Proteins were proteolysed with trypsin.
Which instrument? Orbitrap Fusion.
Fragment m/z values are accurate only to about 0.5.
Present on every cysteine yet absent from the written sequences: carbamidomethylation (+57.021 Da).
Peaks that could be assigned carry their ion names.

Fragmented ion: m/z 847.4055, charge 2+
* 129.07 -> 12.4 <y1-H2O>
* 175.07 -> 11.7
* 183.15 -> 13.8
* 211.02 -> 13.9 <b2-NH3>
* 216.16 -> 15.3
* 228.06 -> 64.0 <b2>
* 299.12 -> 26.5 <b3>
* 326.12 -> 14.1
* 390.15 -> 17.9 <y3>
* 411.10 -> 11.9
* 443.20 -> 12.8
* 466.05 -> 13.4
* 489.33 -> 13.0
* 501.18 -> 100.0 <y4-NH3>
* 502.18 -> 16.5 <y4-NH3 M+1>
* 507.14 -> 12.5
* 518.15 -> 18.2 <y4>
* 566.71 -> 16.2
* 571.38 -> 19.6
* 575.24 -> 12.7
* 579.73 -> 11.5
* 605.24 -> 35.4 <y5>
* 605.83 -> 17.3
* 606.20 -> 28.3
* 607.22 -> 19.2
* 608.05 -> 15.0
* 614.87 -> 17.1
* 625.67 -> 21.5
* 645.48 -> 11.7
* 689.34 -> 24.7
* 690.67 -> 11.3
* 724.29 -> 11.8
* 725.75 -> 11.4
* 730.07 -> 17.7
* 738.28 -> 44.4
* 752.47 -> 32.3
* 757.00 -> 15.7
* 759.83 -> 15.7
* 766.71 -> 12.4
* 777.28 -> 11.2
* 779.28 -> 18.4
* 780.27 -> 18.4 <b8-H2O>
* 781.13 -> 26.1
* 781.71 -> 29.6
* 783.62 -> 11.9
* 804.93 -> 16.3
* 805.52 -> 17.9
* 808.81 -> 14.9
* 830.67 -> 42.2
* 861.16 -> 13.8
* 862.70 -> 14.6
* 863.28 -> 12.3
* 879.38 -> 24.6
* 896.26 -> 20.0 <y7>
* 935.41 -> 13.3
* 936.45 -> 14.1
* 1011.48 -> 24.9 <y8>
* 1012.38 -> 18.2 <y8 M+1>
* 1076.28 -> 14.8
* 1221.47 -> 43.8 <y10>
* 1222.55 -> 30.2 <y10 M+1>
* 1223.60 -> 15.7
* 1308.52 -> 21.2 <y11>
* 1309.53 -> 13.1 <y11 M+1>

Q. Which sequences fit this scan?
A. LNASSPIDYQSQENK [0.99]

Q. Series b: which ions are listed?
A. b2 and b3.

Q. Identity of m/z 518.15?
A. It is y4 at m/z 518.15: the last 4 residues (QENK), charge 1+.